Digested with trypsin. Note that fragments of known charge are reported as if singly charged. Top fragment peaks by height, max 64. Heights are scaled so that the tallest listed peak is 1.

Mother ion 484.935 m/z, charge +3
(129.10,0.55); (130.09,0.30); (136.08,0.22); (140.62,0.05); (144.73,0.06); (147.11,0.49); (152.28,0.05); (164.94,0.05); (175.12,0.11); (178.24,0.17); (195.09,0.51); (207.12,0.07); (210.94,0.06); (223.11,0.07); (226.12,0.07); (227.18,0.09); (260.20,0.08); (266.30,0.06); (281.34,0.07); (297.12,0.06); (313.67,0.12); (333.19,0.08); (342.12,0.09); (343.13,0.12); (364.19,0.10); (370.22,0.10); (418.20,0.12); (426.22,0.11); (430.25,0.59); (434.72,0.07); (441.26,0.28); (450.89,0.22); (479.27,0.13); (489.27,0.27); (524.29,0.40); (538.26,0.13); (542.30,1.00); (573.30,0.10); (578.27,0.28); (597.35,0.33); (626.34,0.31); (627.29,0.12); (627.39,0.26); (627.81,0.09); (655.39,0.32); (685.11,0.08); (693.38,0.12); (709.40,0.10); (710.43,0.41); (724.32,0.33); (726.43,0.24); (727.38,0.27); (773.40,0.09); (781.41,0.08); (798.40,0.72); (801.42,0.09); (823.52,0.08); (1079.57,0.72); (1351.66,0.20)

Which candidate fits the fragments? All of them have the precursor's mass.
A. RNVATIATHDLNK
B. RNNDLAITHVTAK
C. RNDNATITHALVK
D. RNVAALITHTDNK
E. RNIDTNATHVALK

The peptide is RNVATIATHDLNK (A). Counting the matched b and y ions gives 12 for A, 1 for B, 1 for C, 3 for D and 3 for E.

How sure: high, 99%
Ions assigned: 542.30 [b5]; 798.40 [y7]; 1079.57 [b10]; 129.10 [y1-H2O]; 147.11 [y1]; 524.29 [b5-H2O]; 655.39 [b6]; 130.09 [y1-NH3]; 441.26 [b4]; 489.27 [y4]; 727.38 [y6]; 627.39 [a6]; 726.43 [b7]; 479.27 [precursor-NH3+++]; 313.67 [y5++]; 370.22 [b3]; 364.19 [y6++]; 709.40 [b7-NH3]